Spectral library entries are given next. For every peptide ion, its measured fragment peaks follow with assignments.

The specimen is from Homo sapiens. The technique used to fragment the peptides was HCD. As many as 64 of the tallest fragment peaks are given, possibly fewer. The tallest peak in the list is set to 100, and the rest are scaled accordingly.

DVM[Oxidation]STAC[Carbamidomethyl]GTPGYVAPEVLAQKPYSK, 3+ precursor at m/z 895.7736
x=129.103 y=16 (y1-H2O),
x=136.077 y=31 (imm(Y)),
x=155.083 y=9 (int(PG)),
x=172.109 y=9,
x=213.088 y=14,
x=227.104 y=14 (int(PE)),
x=234.146 y=8 (y2),
x=244.131 y=12,
x=253.120 y=11,
x=272.126 y=56,
x=290.151 y=10,
x=318.147 y=26 (int(PGY)),
x=326.171 y=12 (int(PEV)),
x=376.150 y=15,
x=389.221 y=9 (int(KPY)),
x=417.217 y=17 (int(PGYV)),
x=442.195 y=8,
x=460.259 y=8,
x=465.200 y=22,
x=471.215 y=13,
x=488.254 y=23 (int(PGYVA)),
x=494.264 y=46 (y4),
x=563.795 y=8,
x=619.751 y=7,
x=622.360 y=20 (y5),
x=630.356 y=44 (y11++),
x=665.875 y=19 (y12++),
x=750.420 y=11 (y6),
x=766.452 y=13,
x=821.458 y=28 (y7),
x=871.942 y=15,
x=873.980 y=60 (y16++),
x=874.481 y=88 (y16++ isotope),
x=889.776 y=14 (p-H2O+++),
x=890.096 y=19 (p-NH3+++),
x=903.342 y=10,
x=921.349 y=20 (b9-H2O),
x=925.011 y=11,
x=934.541 y=23 (y8),
x=953.016 y=14 (y18++),
x=953.511 y=21 (y18++ isotope),
x=1002.521 y=18,
x=1003.519 y=31,
x=1004.536 y=11,
x=1007.539 y=9,
x=1011.519 y=16,
x=1012.033 y=19,
x=1033.606 y=9 (y9),
x=1036.005 y=12,
x=1047.538 y=12,
x=1059.013 y=9,
x=1059.513 y=20,
x=1075.421 y=9 (b11-H2O),
x=1097.573 y=9,
x=1109.048 y=12,
x=1126.583 y=9,
x=1132.565 y=14,
x=1133.568 y=18,
x=1141.586 y=13,
x=1259.708 y=100 (y11),
x=1330.743 y=50 (y12),
x=1429.817 y=22 (y13),
x=1746.948 y=15 (y16),
x=1747.964 y=19 (y16 isotope)
Estimated probability: 99%